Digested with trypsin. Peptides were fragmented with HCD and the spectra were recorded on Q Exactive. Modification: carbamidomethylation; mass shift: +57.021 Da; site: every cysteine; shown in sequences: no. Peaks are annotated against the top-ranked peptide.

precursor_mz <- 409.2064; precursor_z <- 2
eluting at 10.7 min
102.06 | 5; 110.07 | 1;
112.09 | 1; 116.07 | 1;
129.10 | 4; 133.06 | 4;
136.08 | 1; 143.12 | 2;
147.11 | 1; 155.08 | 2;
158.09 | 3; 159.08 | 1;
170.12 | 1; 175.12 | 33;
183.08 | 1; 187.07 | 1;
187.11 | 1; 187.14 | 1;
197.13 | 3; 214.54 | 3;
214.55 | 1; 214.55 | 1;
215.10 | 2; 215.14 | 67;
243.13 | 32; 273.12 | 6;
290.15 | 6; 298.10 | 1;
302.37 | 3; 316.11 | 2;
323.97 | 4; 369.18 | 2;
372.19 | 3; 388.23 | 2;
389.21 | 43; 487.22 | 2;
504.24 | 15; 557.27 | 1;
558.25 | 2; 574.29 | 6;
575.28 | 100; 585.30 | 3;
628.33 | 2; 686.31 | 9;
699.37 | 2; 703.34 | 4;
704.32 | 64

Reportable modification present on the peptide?
Yes: deamidation on N6.

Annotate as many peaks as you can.
175.12 [y1], 290.15 [y2], 389.21 [y3], 504.24 [y4], 575.28 [y5], 704.32 [y6], 243.13 [b2], 158.09 [y1-NH3], 273.12 [y2-NH3], 372.19 [y3-NH3], 487.22 [y4-NH3], 557.27 [y5-H2O], 558.25 [y5-NH3], 686.31 [y6-H2O], 215.14 [a2], 159.08 [AD-CO internal], 187.07 [AD internal], 187.11 [DV-CO internal], 215.10 [DV internal], 298.10 [EAD-H2O internal], 316.11 [EAD internal], 102.06 [E immonium], 112.09 [R-NH3 immonium]

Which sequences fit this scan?
IEADVN(deam)R [very high, 99%]

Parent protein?
Major outer membrane protein (C3928_00135, A0A2S6F907), residues 155 to 161; the same sequence is also encoded elsewhere (other genes: 8).

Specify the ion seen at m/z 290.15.
The ion y2 gives the peak at m/z 290.15; it corresponds to the last 2 residues (NR), charge 1+.

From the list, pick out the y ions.
y1, y2, y3, y4, y5 and y6.

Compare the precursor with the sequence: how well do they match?
With a calculated m/z of 409.2061, the error comes to +0.6 ppm.